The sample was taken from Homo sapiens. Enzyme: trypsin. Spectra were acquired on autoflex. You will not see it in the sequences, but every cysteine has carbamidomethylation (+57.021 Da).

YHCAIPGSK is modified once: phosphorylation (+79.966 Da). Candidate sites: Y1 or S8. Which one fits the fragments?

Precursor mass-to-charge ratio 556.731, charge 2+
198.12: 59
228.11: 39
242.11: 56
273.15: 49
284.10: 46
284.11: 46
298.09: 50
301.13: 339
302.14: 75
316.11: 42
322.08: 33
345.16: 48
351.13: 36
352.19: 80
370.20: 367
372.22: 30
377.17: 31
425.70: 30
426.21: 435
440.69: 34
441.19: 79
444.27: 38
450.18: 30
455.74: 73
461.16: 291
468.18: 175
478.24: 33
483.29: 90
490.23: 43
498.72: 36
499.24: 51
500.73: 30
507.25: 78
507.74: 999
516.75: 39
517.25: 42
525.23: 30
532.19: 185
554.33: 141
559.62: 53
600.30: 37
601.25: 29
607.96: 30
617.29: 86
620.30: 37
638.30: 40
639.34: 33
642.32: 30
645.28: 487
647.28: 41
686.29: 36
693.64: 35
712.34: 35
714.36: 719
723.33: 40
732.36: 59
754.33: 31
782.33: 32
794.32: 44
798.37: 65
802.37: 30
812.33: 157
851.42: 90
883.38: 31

What is seen for b_2 at 301.13, b_3 at 461.16 and b_5 at 645.28 fits S8 and does not fit Y1. The modification resides on S8; written in full, YHCAIPGS[Phospho]K.

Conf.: 0.99
Identified fragments: p-H3PO4++ = 507.74 | y_7-H3PO4 = 714.36 | b_5 = 645.28 | y_8-H3PO4++ = 426.21 | y_4-H3PO4 = 370.20 | b_2 = 301.13 | b_3 = 461.16 | b_4 = 532.19 | y_4 = 468.18 | y_7 = 812.33 | y_6-H3PO4 = 554.33 | y_5-H3PO4 = 483.29 | y_8-H3PO4 = 851.42 | a_5 = 617.29 | y_3-H3PO4 = 273.15 | int(CAI) = 345.16 | y_7-H2O = 794.32 | y_4-H2O = 450.18